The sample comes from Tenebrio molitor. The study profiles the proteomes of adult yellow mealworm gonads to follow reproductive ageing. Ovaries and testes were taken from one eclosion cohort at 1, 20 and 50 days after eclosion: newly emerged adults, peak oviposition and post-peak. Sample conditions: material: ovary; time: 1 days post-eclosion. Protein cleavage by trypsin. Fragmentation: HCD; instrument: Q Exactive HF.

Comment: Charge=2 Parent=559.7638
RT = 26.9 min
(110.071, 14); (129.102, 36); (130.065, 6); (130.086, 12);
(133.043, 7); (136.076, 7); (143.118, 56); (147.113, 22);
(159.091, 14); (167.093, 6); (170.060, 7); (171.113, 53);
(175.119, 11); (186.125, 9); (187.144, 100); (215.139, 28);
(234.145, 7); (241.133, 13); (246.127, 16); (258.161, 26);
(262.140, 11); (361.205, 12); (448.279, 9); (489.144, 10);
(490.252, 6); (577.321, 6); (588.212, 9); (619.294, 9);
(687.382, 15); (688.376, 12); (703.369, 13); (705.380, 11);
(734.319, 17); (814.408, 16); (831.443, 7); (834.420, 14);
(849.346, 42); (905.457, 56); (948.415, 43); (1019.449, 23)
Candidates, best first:
#1 VAVDDEEVDK (prob. 99%)
Calculated mass: 1117.5139 Da | Precursor mass error: -0.8 ppm | Intensity explained: 45% | Backbone bonds with an ion: 9 of 9 | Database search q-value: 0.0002 | Order taken from the database: none
Fragment matches: 143.118 a2 | 171.113 b2 | 948.415 y8 | 849.346 y7 | 129.102 y1-18 | 1019.449 y9 | 147.113 y1 | 734.319 y6 | 361.205 y3 | 130.086 y1-17 | 262.140 y2 | 489.144 internal DDEE | 619.294 y5 | 490.252 y4
Probably mixed in: TLAEQESTIK [z=2] - 215.139 b2 | 448.279 y4 | 577.321 y5 | 705.380 y6 | 834.420 y7 | 905.457 y8